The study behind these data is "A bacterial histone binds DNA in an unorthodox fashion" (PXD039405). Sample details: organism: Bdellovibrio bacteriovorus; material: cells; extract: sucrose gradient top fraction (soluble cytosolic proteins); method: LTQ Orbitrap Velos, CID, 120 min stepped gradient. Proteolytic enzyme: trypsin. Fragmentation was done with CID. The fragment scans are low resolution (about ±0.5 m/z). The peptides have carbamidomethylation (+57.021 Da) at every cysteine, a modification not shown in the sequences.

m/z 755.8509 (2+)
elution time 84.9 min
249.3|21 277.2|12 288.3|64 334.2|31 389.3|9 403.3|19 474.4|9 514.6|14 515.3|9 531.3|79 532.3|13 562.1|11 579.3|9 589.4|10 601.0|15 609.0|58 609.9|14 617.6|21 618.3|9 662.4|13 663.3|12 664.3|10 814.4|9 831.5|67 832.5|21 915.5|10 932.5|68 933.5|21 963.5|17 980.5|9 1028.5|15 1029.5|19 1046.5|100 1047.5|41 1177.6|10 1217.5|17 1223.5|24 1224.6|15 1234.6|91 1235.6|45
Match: IYGMNTNGEGADLR
Confidence: 99%
Chemical formula: C62H99N19O23S | Protein: Right handed beta helix domain-containing protein (Bd1141, Q6MNU3) | Protein's organism: Bdellovibrio bacteriovorus | Order taken from the database: I1-Y2, N7-E9, L13-R14
Assigned peaks: 249.3 is a2, 277.2 is b2, 288.3 is y2, 334.2 is b3, 403.3 is y3, 474.4 is y4, 531.3 is y5, 532.3 is y5 M+1, 579.3 is b5, 589.4 is y11++, 609.0 is y12-H2O++, 662.4 is b6-H2O, 814.4 is y8-NH3, 831.5 is y8, 832.5 is y8 M+1, 915.5 is y9-NH3, 932.5 is y9, 933.5 is y9 M+1, 963.5 is b9-NH3, 980.5 is b9, 1028.5 is y10-H2O, 1029.5 is y10-NH3, 1046.5 is y10, 1047.5 is y10 M+1, 1177.6 is y11, 1217.5 is y12-NH3, 1223.5 is b12, 1224.6 is b12 M+1, 1234.6 is y12, 1235.6 is y12 M+1